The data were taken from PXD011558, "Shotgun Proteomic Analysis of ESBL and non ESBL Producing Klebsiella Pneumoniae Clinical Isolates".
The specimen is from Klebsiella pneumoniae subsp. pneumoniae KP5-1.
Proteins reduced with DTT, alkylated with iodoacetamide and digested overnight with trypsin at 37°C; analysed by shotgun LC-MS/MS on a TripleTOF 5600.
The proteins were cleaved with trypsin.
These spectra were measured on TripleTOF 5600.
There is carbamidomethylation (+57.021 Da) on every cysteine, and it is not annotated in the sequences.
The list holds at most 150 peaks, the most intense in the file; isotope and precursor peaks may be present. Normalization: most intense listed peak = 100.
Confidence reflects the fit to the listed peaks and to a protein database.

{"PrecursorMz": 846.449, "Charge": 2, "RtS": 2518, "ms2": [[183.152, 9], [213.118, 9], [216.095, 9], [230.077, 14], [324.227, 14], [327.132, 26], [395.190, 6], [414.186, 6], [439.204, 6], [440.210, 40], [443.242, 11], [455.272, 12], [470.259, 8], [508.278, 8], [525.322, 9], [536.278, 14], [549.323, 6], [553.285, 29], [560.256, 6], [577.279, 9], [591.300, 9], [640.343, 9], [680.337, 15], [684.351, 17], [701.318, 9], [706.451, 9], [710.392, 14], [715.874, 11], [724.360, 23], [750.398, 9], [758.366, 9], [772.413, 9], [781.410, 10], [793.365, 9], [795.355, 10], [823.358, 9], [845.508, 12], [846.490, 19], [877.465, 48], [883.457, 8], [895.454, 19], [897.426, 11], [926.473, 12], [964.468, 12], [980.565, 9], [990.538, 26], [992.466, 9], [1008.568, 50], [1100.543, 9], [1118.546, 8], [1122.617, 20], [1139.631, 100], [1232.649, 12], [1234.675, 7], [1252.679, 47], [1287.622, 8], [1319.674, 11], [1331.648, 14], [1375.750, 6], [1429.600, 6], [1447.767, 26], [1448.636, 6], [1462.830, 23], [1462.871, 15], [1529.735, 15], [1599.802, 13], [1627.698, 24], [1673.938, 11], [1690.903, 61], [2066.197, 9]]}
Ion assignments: y6 710.392; y9 +GQL 1008.568; y10 +M 1139.631; y11 +L 1252.679; y13 +PL 1462.830; b2 +DN 230.077; b3 +P 327.132; b4 +L 440.210; b5 +L 553.285; b6 +M 684.351; b11 1232.649; b12 +S 1319.674; b13 +Q 1447.767; b13++ 724.360; y4-NH3 443.242; y9-H2O 990.538; y10-NH3 1122.617; y11-H2O 1234.675; b5-NH3 536.278; b9-H2O 964.468; b13-NH3++ 715.874; b14-NH3++ 772.413; internal-SQ 216.095; internal-PLL 324.227; internal-PLLM 455.272; internal-PLLMGQ 640.343
Proposed peptides:
1. DNPLLMGQLHLSQIL (prob. 90%)
Modifications: none
Elemental formula: C75H126N20O22S
Theoretical neutral mass: 1690.9076 Da
Cleavages seen: 9 of 14
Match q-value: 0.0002
Order not fixed by the main ion series: D1-N2, G7-L9, H10-L11